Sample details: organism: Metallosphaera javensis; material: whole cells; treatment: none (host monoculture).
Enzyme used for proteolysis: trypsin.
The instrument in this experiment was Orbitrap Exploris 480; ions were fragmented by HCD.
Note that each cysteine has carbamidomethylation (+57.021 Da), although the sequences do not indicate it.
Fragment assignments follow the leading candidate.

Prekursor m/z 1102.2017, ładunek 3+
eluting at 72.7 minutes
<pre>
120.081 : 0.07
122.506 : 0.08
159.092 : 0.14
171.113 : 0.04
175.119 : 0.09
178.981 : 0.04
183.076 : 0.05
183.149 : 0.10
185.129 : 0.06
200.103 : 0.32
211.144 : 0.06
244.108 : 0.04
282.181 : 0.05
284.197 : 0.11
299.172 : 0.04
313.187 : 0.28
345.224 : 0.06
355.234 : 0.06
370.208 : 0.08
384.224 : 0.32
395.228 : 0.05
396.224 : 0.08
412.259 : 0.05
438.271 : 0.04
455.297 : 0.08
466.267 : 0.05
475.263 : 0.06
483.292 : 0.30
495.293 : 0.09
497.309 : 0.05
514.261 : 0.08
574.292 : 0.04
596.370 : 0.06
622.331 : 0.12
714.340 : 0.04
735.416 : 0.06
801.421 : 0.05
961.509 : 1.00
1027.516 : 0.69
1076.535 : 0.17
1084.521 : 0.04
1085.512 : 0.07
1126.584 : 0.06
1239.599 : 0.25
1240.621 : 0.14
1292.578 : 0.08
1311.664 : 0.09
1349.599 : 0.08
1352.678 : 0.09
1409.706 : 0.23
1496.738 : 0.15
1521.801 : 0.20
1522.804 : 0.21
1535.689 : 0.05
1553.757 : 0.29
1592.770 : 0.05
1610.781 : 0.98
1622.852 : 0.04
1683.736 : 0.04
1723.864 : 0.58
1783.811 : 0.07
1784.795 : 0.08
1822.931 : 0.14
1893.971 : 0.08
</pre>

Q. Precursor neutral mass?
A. 3303.583 Da, found by subtracting 1.00728 from the m/z and multiplying the difference by 3.

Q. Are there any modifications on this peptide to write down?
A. Yes (oxidation on M8).

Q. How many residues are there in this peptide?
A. Residue count: 30.

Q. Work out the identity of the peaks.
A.
m/z 175.119: y_1 +R
m/z 345.224: y_3 +AV
m/z 574.292: y_5 +ND
m/z 801.421: y_7 +QV
m/z 1027.516: y_9 +PE
m/z 514.261: y_9²⁺
m/z 1126.584: y_10 +V
m/z 1240.621: y_11 +N
m/z 1311.664: y_12 +A
m/z 1521.801: y_14 +PI
m/z 1622.852: y_15 +T
m/z 1352.678: y_25²⁺
m/z 714.340: b_6
m/z 1292.578: b_12
m/z 1349.599: b_13 +G
m/z 1535.689: b_14 +W
m/z 282.181: int. PIA
m/z 299.172: int. IAN
m/z 396.224: int. PIAN
m/z 495.293: int. PIANV
m/z 120.081: imm F
m/z 159.092: imm W
m/z 1522.804: y_14 isotope

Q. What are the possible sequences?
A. DRAEELGM(+15.99)STSVGWFTPIANVPEQVNDAVR (firm, 99%)

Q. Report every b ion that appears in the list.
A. b6, b12, b13 and b14.

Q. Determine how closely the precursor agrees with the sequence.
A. m/z calculated: 1102.2016. Resulting error: +0.1 ppm.

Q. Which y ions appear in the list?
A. y1, y3, y5, y7, y9, y10, y11, y12, y14, y15 and y25.

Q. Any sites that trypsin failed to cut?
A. 1 left uncut: after R2.